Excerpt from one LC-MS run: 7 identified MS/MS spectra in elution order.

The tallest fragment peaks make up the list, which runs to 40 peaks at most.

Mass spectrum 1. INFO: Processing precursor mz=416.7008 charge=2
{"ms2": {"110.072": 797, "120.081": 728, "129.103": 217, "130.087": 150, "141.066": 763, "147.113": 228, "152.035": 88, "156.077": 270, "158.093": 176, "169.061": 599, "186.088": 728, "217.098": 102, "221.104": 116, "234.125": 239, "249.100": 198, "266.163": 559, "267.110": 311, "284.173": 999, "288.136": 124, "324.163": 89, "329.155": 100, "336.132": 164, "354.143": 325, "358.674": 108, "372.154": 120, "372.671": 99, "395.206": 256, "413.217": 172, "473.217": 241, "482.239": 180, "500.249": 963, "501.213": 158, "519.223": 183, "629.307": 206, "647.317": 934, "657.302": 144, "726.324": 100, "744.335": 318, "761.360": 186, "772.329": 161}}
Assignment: ANFSEHK
Conf.: confident, 99%
Formula: C36H53N11O12 | Matched intensity: 77% | Bonds covered: 6 of 6 | From protein: Large ribosomal subunit protein eL6 (RpL6, Q9V9W3) | Location: 101-107 | Observed mass: 831.387 Da
Fragment annotation: 110.072 is immonium H; 120.081 is immonium F; 129.103 is y(1)-H2O; 130.087 is y(1)-NH3; 147.113 is y(1); 158.093 is a(2); 169.061 is b(2)-NH3; 186.088 is b(2); 249.100 is int. EH-H2O; 266.163 is y(2)-H2O; 267.110 is int. EH; 284.173 is y(2); 324.163 is y(5) 2+; 336.132 is int. SEH-H2O; 354.143 is int. SEH; 372.671 is y(6)-NH3 2+; 395.206 is y(3)-H2O; 413.217 is y(3); 482.239 is y(4)-H2O; 500.249 is y(4); 501.213 is int. FSEH; 629.307 is y(5)-H2O; 647.317 is y(5); 744.335 is y(6)-NH3; 761.360 is y(6)

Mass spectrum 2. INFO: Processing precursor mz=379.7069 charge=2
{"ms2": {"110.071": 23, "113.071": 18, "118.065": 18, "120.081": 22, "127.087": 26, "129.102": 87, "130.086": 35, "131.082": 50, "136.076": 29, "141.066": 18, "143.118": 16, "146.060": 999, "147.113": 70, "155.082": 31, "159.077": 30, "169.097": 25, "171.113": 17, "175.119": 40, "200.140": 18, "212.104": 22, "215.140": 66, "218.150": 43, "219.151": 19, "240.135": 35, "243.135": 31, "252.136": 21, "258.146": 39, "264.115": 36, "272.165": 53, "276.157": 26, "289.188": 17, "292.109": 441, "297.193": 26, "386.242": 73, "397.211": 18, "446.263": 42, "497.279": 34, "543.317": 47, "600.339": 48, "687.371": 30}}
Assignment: ASGPGLEK
Conf.: confident, 99%
Formula: C32H55N9O12 | Matched intensity: 21% | Bonds covered: 6 of 7 | From protein: Filamin-A (cher, Q9VEN1) | Location: 648-655 | Observed mass: 757.399 Da
Fragment annotation: 129.102 is y(1)-H2O; 130.086 is y(1)-NH3; 131.082 is a(2); 141.066 is b(2)-H2O; 147.113 is y(1); 159.077 is b(2); 258.146 is y(2)-H2O; 272.165 is y(5) 2+; 276.157 is y(2); 446.263 is y(4); 543.317 is y(5); 600.339 is y(6); 687.371 is y(7)

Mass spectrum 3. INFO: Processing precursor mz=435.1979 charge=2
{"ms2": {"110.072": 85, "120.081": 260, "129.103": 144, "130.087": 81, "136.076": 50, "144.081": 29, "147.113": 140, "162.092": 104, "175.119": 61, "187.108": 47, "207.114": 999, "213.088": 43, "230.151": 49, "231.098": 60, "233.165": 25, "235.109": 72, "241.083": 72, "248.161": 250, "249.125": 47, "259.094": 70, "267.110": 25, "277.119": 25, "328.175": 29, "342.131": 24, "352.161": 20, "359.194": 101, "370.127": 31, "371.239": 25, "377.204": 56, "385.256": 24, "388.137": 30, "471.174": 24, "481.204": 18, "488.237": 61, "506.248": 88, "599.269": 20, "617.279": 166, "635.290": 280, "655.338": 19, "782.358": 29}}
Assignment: SFEEETK
Conf.: confident, 99%
Formula: C37H56N8O16 | Matched intensity: 83% | Bonds covered: 6 of 6 | Observed mass: 868.381 Da
Fragment annotation: 120.081 is immonium F; 129.103 is y(1)-H2O; 130.087 is y(1)-NH3; 147.113 is y(1); 207.114 is a(2); 213.088 is int. ET-H2O; 230.151 is y(2)-H2O; 231.098 is int. ET; 235.109 is b(2); 241.083 is int. EE-H2O; 248.161 is y(2); 249.125 is int. FE-CO; 259.094 is int. EE; 277.119 is int. FE; 359.194 is y(3)-H2O; 370.127 is int. EEE-H2O; 377.204 is y(3); 388.137 is int. EEE; 488.237 is y(4)-H2O; 506.248 is y(4); 617.279 is y(5)-H2O; 635.290 is y(5); 782.358 is y(6)

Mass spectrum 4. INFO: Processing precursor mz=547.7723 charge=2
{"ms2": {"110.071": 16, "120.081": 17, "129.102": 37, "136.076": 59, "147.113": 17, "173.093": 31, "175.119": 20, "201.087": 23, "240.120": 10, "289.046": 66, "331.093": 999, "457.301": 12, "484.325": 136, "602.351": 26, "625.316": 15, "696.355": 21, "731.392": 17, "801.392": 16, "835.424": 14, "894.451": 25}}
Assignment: AEYEAELAAK
Conf.: fairly confident, 90%
Formula: C48H75N11O18 | Matched intensity: 15% | Bonds covered: 4 of 9 | From protein: threonine--tRNA ligase (ThrRS, Q8MRL7) | Location: 95-104 | Observed mass: 1093.530 Da
Fragment annotation: 129.102 is y(1)-H2O; 136.076 is immonium Y; 147.113 is y(1); 173.093 is a(2); 201.087 is b(2); 602.351 is y(6); 731.392 is y(7); 894.451 is y(8)

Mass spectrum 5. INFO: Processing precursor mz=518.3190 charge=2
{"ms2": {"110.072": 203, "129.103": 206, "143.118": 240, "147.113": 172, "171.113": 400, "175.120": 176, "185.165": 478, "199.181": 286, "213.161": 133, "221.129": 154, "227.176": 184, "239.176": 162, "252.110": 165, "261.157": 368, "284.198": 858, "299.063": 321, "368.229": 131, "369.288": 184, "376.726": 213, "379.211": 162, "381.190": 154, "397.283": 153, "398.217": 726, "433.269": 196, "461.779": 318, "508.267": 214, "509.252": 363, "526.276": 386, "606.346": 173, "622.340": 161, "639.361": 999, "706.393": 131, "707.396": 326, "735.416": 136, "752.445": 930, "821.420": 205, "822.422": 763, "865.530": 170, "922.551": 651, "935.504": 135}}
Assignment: LGLLLQHNK
Conf.: confident, 99%
Formula: C47H82N14O12 | Matched intensity: 72% | Bonds covered: 8 of 8 | From protein: Importin subunit alpha (Pen, P52295) | Location: 329-337 | Observed mass: 1034.623 Da
Fragment annotation: 110.072 is immonium H; 129.103 is y(1)-H2O; 143.118 is a(2); 147.113 is y(1); 171.113 is b(2); 199.181 is int. LL-CO; 227.176 is int. LL; 252.110 is int. HN; 261.157 is y(2); 284.198 is b(3); 369.288 is a(4); 376.726 is y(6) 2+; 379.211 is int. LQH; 381.190 is y(3)-NH3; 397.283 is b(4); 398.217 is y(3); 433.269 is y(7) 2+; 461.779 is y(8) 2+; 508.267 is y(4)-H2O; 509.252 is y(4)-NH3; 526.276 is y(4); 639.361 is y(5); 735.416 is y(6)-NH3; 752.445 is y(6); 865.530 is y(7); 922.551 is y(8)

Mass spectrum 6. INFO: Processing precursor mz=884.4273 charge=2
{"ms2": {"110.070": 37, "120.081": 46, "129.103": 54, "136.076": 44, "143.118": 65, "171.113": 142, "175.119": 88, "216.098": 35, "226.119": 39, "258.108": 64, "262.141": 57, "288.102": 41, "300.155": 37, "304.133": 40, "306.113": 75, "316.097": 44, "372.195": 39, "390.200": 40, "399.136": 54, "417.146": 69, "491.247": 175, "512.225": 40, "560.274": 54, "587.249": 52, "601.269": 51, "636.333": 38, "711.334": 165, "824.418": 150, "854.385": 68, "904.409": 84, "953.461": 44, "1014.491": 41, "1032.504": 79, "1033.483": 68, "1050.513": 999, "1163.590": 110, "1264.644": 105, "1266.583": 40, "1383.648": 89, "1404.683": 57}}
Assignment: VAEGM(+15.99)TLPELGYTQDK
Conf.: confident, 99%
Formula: C76H122N18O28S | Matched intensity: 72% | Bonds covered: 11 of 15 | From protein: Pyruvate carboxylase (Pcb, Q0E9E2) | Location: 353-368 | Observed mass: 1766.840 Da
Fragment annotation: 129.103 is y(1)-H2O; 136.076 is immonium Y; 143.118 is a(2); 171.113 is b(2); 258.108 is int. AEG; 262.141 is y(2); 288.102 is int. GM(+15.99)T-H2O; 300.155 is b(3); 306.113 is int. GM(+15.99)T; 390.200 is y(3); 491.247 is y(4); 560.274 is int. PELGY; 587.249 is b(6)-H2O; 711.334 is y(6); 824.418 is y(7); 953.461 is y(8); 1032.504 is y(9)-H2O; 1033.483 is y(9)-NH3; 1050.513 is y(9); 1163.590 is y(10); 1264.644 is y(11)

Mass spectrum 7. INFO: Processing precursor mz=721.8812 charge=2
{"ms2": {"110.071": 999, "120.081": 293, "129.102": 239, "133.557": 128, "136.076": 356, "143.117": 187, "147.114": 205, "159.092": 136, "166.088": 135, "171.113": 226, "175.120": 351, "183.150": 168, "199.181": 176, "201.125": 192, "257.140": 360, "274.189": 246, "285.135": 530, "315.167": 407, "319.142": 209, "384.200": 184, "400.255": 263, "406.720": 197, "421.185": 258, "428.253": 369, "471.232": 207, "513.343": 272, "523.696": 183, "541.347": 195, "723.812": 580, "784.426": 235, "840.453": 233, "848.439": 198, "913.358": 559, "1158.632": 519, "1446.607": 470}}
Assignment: HFVQFGPIQDVR
Conf.: fairly confident, 90%
Formula: C67H99N19O17 | Matched intensity: 36% | Bonds covered: 5 of 11 | From protein: RE71384p (Rox8, Q8SZP5) | Location: 241-252 | Observed mass: 1441.748 Da
Fragment annotation: 110.071 is immonium H; 120.081 is immonium F; 175.120 is y(1); 257.140 is a(2); 274.189 is y(2); 285.135 is b(2); 384.200 is b(3); 784.426 is y(7); 1158.632 is y(10)

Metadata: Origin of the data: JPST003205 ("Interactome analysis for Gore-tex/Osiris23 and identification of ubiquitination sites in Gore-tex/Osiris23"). The sample comes from Drosophila melanogaster. Experimental condition: strain: Schneider 2 (S2) cells; material: cultured cells; medium: Sf-900II serum-free medium. Protease for the digest: trypsin.